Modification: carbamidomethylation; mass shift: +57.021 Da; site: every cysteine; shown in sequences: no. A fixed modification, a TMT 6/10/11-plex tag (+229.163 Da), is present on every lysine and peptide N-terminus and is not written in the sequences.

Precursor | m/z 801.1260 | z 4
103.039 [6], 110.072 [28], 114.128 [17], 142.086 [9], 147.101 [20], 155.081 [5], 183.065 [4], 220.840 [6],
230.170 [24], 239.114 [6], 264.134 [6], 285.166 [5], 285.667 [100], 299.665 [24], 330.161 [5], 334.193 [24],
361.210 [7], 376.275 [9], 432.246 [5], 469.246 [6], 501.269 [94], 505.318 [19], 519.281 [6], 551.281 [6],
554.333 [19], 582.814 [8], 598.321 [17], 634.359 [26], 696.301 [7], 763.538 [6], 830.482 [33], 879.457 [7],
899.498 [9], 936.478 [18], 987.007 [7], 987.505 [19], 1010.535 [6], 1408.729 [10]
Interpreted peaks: {"imm(H)": 110.072, "int(GP)": 155.081, "whole tag": 230.170, "int(HT)": 239.114, "b1+": 361.210, "y1+": 376.275, "b2+": 432.246, "b3-H3PO4+": 501.269, "y2+": 505.318, "y8-H3PO4++": 582.814, "b4-H3PO4+": 598.321, "y3+": 634.359, "b4+": 696.301, "y5+": 830.482, "b7-H3PO4+": 879.457, "y6-H3PO4+": 899.498, "b8-H3PO4+": 936.478, "y16-H3PO4++": 987.007, "y10-H3PO4+": 1408.729}
Suggested sequence: MAS[Phospho]PPPSGPPSAAHTPFHQS[Phospho]PVEEK
Reliability: fairly confident
Mods: phosphorylation on S3 and phosphorylation on S20
Elemental formula: C130[13C]8H213N33[15N]2O46P2S
Calculated monoisotopic mass: 3200.4809 Da
Precursor error: -1.9 ppm
Bonds covered: 7 of 24
From protein: Microtubule-associated protein 1A (Map1a, Q9QYR6)
Location: 989-1013
Protein's organism: Mus musculus
Measured neutral mass: 3200.475 Da
Residues the ladder does not order: S3-P4, P5-S20, P21-V22

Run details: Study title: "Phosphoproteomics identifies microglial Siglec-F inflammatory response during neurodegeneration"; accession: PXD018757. The sample was prepared from Mus musculus. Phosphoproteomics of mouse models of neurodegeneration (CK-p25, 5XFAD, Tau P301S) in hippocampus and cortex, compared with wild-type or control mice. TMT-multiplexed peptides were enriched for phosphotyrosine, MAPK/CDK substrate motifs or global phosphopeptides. The sample: method: TMT labelled, phosphopeptide enrichment, LC-MS/MS. The protease used was trypsin. The fragments were produced by HCD.